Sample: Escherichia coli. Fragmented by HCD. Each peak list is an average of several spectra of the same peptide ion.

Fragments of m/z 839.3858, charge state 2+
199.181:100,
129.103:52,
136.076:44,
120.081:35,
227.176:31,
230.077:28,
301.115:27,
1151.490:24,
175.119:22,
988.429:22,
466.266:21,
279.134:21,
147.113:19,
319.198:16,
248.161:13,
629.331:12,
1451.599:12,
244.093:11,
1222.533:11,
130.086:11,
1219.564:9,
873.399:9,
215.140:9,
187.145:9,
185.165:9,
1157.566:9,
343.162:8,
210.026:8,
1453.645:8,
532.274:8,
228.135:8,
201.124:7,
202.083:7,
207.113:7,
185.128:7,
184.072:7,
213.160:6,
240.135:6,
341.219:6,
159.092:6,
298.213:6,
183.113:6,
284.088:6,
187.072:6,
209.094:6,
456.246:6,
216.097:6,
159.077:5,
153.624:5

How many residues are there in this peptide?
It has 14 residues.

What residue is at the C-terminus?
K (lysine).

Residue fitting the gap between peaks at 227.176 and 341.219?
Spacing 114.043 -> asparagine (N), residue mass 114.043.

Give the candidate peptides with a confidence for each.
LINDAYDS[+27.9949]EYFATK
Estimated confidence: confident
Alternative assignments: nothing close

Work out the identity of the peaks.
120.081	imm. F
129.103	y1-H2O
130.086	y1-NH3
136.076	imm. Y
147.113	y1
159.077	internal DA-CO
187.072	internal DA
199.181	a2
202.083	internal ND-CO
227.176	b2
228.135	internal IN
230.077	internal ND
248.161	y2
301.115	internal NDA
319.198	y3
341.219	b3
343.162	internal IND
456.246	b4
466.266	y4
629.331	y5
873.399	y7
988.429	y8
1151.490	y9
1222.533	y10
1451.599	y12

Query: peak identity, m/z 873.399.
Ion: y7. m/z: 873.399. Corresponds to the last 7 residues (SEYFATK), charge 1+.

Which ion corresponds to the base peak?
The ion a2 gives the peak at m/z 199.181; it corresponds to the first 2 residues (LI), charge 1+, minus CO.

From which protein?
Glycerol kinase (glpK, P0A6F3), residues 323 to 336.